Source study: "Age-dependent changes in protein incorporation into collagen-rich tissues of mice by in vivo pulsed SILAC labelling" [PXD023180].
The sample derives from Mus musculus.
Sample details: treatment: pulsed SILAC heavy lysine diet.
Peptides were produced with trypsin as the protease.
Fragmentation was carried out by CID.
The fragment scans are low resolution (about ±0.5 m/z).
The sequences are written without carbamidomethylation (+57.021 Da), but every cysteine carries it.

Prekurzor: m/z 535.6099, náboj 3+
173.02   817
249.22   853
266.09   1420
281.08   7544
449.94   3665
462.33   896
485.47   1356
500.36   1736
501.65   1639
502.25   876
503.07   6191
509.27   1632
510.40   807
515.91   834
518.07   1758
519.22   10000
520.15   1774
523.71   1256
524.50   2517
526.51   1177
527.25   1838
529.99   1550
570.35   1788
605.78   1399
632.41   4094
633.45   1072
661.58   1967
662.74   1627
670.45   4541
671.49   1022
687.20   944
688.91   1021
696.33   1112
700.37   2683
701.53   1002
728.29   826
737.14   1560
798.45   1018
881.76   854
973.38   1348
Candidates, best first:
- MK(+6)ETAENYLGHTAK(+6) - almost certain, 99%
Modified residues: a heavy SILAC label on K2 and a heavy SILAC label on K14 | Theoretical neutral mass: 1603.8067 Da | Share of listed intensity explained: 35% | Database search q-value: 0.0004 | Source protein: Stress-70 protein, mitochondrial (Hspa9, P38647) | Organism: Mus musculus
Identified fragments:
173.02   817 [unknown]
249.22   853 [unknown]
266.09   1420 [b2]
281.08   7544 [unknown]
449.94   3665 [unknown]
462.33   896 [y4]
485.47   1356 [unknown]
500.36   1736 [unknown]
501.65   1639 [unknown]
502.25   876 [y5-NH3]
503.07   6191 [unknown]
509.27   1632 [unknown]
510.40   807 [unknown]
515.91   834 [unknown]
518.07   1758 [unknown]
519.22   10000 [y5]
520.15   1774 [y5 isotope]
523.71   1256 [unknown]
524.50   2517 [unknown]
526.51   1177 [unknown]
527.25   1838 [unknown]
529.99   1550 [unknown]
570.35   1788 [unknown]
605.78   1399 [y11++]
632.41   4094 [y6]
633.45   1072 [y6 isotope]
661.58   1967 [unknown]
662.74   1627 [unknown]
670.45   4541 [y12++]
671.49   1022 [unknown]
687.20   944 [unknown]
688.91   1021 [unknown]
696.33   1112 [b6]
700.37   2683 [unknown]
701.53   1002 [unknown]
728.29   826 [unknown]
737.14   1560 [unknown]
798.45   1018 [unknown]
881.76   854 [unknown]
973.38   1348 [b8]